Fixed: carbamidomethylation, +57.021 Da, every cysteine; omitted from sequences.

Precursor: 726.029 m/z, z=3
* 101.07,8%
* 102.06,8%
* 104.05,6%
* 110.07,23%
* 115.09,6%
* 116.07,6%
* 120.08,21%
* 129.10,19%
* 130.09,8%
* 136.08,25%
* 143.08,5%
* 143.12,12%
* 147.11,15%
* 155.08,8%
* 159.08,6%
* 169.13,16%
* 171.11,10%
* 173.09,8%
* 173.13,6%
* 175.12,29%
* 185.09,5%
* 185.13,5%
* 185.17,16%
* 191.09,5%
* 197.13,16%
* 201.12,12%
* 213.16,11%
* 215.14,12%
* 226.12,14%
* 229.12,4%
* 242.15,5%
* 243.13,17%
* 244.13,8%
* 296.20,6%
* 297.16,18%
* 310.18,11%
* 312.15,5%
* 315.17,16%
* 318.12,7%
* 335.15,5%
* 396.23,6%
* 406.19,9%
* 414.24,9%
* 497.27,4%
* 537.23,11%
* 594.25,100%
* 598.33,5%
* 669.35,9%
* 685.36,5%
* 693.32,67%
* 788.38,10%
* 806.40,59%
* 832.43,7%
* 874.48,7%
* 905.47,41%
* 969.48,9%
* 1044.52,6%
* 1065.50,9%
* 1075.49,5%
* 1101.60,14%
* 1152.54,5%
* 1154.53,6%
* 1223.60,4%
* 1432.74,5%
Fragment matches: 175.12: y1 +R, 335.15: y2 +C, 406.19: y3 +A, 537.23: y4 +M, 594.25: y5 +G, 693.32: y6 +V, 806.40: y7 +I, 905.47: y8 +V, 1101.60: y10 +PV, 143.08: b2 +AA, 244.13: b3 +T, 315.17: b4 +A, 414.24: b5 +V, 1075.49: b12, 318.12: y2-NH3, 1044.52: y21-NH3^2, 226.12: b3-H2O, 297.16: b4-H2O, 396.23: b5-H2O, 497.27: b6-H2O, 598.33: b7-H2O, 669.35: b8-H2O, 1154.53: b13-H2O, 115.09: a2, 143.12: int. AV-CO, 155.08: int. AT-H2O, 159.08: int. AS, 169.13: int. PV-CO, 171.11: int. AV, 173.09: int. AT, 173.13: int. VT-CO, 185.17: int. VI-CO, 197.13: int. PV, 201.12: int. VT, 213.16: int. VI, 296.20: int. PVV, 312.15: int. DPV, 104.05: Imm-M
Peptide candidates:
  AATAVTTASADDPVVIVGMACR [firm]
Share of listed intensity explained: 70% | Bonds covered: 13 of 21 | Taxon: Streptomyces rimosus

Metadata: Taxonomy: Streptomyces rimosus subsp. rimosus. Sample conditions: material: cells. The protease here was trypsin. The spectra were recorded on Q Exactive HF. Processing: isotope clusters collapsed and converted to charge 1; other peaks left as measured.